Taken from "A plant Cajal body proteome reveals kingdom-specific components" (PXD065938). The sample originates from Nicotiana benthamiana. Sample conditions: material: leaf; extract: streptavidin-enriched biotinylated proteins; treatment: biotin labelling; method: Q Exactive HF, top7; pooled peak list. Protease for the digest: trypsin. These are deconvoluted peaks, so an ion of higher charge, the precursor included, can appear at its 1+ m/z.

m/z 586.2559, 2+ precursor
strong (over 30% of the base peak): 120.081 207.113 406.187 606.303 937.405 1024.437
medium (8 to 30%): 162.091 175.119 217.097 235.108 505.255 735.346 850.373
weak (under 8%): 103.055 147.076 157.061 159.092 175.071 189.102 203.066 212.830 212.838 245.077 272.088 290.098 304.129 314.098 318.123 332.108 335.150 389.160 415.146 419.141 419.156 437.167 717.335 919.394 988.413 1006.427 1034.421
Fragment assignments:
y1	175.119
y2	335.150
y3	406.187
y4	505.255
y5	606.303
y6	735.346
y7	850.373
y8	937.405
y9	1024.437
b2	235.108
b4	437.167
y2-NH3	318.123
y3-NH3	389.160
y6-H2O	717.335
y8-H2O	919.394
y9-H2O	1006.427
b2-H2O	217.097
b3-H2O	304.129
b4-H2O	419.156
a2	207.113
int(SS-CO)	147.076
int(SS-H2O)	157.061
int(SS)	175.071
int(SD)	203.066
int(DE)	245.077
int(SSD-H2O)	272.088
int(SSD)	290.098
int(SDE-H2O)	314.098
int(SDE)	332.108
int(SSDE)	419.141
F immonium	120.081
Candidate sequences: {"FSSDETVAC[Carbamidomethyl]R": "very strong, 99%"}
Mods: carbamidomethylation on C9
Elemental formula: C47H74N14O19S
Monoisotopic mass: 1170.4975 Da
Precursor mass error: -0.2 ppm
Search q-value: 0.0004
Observed mass: 1170.497 Da
Residues whose order the peaks leave open: none